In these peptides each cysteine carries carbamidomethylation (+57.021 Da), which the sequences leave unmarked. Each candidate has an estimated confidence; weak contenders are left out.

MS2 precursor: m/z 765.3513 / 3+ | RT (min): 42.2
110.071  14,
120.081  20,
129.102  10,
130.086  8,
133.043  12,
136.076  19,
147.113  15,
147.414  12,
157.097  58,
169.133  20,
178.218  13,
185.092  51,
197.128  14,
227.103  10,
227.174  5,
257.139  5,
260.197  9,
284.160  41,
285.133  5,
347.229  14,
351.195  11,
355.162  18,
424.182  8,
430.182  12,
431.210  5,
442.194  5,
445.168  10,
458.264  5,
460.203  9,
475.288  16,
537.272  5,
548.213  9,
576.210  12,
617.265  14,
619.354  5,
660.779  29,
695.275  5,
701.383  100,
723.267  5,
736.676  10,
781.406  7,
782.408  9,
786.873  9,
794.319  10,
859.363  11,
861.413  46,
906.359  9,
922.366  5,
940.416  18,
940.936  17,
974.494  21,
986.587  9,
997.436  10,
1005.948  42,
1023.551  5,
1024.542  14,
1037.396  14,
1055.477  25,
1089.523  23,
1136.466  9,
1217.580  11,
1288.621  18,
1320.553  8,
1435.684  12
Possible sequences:
1) SPVMCFHFAQDLCPEQSLK - 0.99
Molecular formula: C100H152N26O30S3
Theoretical neutral mass: 2293.0330 Da
Mass error: -0.4 ppm
Share of listed intensity explained: 76%
Bonds covered: 14 of 18
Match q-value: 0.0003
Measured neutral mass: 2293.032 Da
Order taken from the database: S1-P2, M4-F6, P14-E15
Interpreted peaks: 147.113 -> y1, 260.197 -> y2, 347.229 -> y3, 475.288 -> y4, 701.383 -> y6, 351.195 -> y6++, 861.413 -> y7, 431.210 -> y7++, 974.494 -> y8, 1089.523 -> y9, 1217.580 -> y10, 1288.621 -> y11, 1435.684 -> y12, 786.873 -> y13++, 1005.948 -> y16++, 1055.477 -> y17++, 185.092 -> b2, 284.160 -> b3, 859.363 -> b7, 430.182 -> b7++, 1320.553 -> b11, 660.779 -> b11++, 129.102 -> y1-H2O, 130.086 -> y1-NH3, 458.264 -> y4-NH3, 997.436 -> y16-NH3++, 157.097 -> a2, 169.133 -> int. PV-CO, 197.128 -> int. PV, 227.103 -> int. PE, 257.139 -> int. FH-CO, 285.133 -> int. FH, 355.162 -> int. PEQ, 442.194 -> int. PEQS, 445.168 -> int. CFH, 576.210 -> int. MCFH, 110.071 -> imm H, 120.081 -> imm F, 133.043 -> imm C(cam)

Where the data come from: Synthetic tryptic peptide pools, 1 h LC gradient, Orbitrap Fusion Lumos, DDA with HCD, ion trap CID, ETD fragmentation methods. Fragmentation was carried out by HCD. These are synthetic peptides, not a digest.